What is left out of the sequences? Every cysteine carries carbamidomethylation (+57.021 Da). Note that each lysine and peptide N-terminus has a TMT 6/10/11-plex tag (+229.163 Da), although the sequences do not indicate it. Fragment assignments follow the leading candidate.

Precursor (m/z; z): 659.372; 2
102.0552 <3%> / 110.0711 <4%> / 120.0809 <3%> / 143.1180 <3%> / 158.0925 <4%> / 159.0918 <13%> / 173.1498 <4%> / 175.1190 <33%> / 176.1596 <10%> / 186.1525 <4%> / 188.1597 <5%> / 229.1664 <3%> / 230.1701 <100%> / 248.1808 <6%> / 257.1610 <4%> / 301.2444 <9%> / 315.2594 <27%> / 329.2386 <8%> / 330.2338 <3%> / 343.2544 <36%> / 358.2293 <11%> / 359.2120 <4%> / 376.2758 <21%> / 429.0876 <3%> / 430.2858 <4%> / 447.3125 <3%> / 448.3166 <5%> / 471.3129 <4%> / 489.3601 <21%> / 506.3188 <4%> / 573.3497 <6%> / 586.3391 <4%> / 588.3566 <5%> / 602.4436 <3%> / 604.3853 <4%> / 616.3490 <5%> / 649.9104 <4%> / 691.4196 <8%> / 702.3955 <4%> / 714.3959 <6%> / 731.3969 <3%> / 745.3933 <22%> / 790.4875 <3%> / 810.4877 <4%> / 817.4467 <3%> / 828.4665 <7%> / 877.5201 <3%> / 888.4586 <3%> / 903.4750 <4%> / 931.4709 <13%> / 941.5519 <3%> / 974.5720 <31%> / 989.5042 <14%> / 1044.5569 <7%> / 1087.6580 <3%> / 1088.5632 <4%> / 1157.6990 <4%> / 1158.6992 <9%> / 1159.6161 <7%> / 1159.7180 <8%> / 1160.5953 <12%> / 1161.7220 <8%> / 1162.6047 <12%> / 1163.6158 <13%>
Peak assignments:
E immonium	102.0552
y1-NH3	158.0925
W immonium	159.0918
y1	175.1190
cleaved tag	230.1701
y2-NH3	257.1610
a1	301.2444
b1	329.2386
b2	430.2858
y4	573.3497
a4	588.3566
b4	616.3490
y5	702.3955
b5	745.3933
y7	888.4586
a6	903.4750
b6	931.4709
y8	989.5042
b7	1044.5569
Hits: {"VTGEEWLVR": "99%"}
Modified residues: only the fixed ones; Elemental formula: C57[13C]4H97N14[15N]O17; Explained intensity: 43%; Bonds covered: 7 of 8; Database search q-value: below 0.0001; Source protein: Major vault protein (Mvp, Q62667); Organism: Rattus norvegicus; Neutral mass: 1316.729 Da; Stretches of unproven order: G3-E4

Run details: The analysed material came from Rattus norvegicus. RIPA lysis, TCEP reduction, iodoacetamide alkylation, methanol/chloroform precipitation, trypsin/LysC digestion, TMT10plex labelling and pooling, TiO2 phosphopeptide enrichment; nano RP-LC MS/MS on an LTQ Orbitrap Elite with C18 PepMap columns. Sample details: strain: INS-1E; material: cell lysate; medium: Krebs-Ringer bicarbonate HEPES buffer; multiplexed conditions: high glucose 16.7 mM and low glucose 2.5 mM at 5, 30 and 60 min. Proteolysis was carried out with trypsin. The mass spectrometer was LTQ Orbitrap Elite.